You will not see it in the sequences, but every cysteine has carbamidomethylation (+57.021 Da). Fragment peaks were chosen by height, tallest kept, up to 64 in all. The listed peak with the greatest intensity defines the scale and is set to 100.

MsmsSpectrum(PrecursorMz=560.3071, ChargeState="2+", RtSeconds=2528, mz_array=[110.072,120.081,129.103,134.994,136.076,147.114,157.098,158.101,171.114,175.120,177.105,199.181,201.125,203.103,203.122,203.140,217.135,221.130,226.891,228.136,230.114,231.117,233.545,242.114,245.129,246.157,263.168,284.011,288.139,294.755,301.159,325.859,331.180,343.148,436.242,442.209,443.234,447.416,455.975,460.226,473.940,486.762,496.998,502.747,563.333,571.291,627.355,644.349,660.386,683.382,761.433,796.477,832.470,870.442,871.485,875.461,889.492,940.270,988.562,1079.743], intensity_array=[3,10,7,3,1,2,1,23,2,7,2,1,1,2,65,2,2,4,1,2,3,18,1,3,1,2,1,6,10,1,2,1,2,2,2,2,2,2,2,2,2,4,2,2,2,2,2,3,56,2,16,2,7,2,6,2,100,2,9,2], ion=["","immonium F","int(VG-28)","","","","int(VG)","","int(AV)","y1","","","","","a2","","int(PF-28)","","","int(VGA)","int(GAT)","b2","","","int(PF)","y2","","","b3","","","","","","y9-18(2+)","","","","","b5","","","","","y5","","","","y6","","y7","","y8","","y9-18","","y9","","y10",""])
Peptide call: MVGATPFAVAR
Match confidence: 0.99
Precursor error: +8.0 ppm | Matched intensity: 76% | From protein: Interferon-stimulated gene 20 kDa protein (ISG20, Q96AZ6) | Organism: Homo sapiens | Observed mass: 1118.600 Da | Residues the ladder does not order: F7-V9

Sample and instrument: The biological material was derived from Homo sapiens. The method of fragmentation was HCD.